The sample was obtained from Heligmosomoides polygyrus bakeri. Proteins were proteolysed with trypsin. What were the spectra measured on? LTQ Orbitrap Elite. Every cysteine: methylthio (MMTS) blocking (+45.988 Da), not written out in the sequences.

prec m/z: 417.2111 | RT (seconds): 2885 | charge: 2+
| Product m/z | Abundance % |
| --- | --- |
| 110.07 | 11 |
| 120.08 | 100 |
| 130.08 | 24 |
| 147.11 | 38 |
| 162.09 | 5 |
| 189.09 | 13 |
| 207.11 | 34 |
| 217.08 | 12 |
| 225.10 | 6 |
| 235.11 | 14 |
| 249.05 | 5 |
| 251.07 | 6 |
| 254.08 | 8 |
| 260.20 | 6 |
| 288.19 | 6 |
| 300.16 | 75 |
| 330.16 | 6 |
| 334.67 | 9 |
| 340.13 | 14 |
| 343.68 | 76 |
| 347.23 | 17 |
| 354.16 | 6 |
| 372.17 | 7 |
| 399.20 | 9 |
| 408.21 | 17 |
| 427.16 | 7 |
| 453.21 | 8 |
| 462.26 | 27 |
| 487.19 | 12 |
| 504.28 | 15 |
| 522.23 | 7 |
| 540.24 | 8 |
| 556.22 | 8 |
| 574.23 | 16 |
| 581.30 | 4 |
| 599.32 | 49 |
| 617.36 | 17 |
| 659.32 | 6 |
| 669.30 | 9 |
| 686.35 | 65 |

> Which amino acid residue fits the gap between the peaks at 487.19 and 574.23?
Delta = 87.04; match: serine (S) (residue mass 87.03).

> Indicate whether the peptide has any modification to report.
None to report.

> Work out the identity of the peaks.
imm. H (110.07), imm. F (120.08), y1-NH3 (130.08), y1 (147.11), a2 (207.11), SH internal (225.10), b2 (235.11), y2 (260.20), y5++ (300.16), y6-H2O++ (334.67), SHD internal (340.13), y6++ (343.68), y3 (347.23), b3-H2O (354.16), b3 (372.17), prec-H2O++ (408.21), SHDS internal (427.16), HDSL internal (453.21), y4 (462.26), b4 (487.19), b5-H2O (556.22), b5 (574.23), y5-H2O (581.30), y5 (599.32), b6-H2O (669.30), y6 (686.35)

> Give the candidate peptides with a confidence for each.
1. FSHDSLK (confident)

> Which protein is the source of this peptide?
ADF-H domain-containing protein (HPBE_LOCUS8186, A0A3P7XM49), residues 83 to 89 (shared; other genes: 5).

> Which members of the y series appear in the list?
y1, y2, y3, y4, y5 and y6.

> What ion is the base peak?
For m/z 120.08, the assignment is imm. F: the immonium ion of phenylalanine.

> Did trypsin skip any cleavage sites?
None present.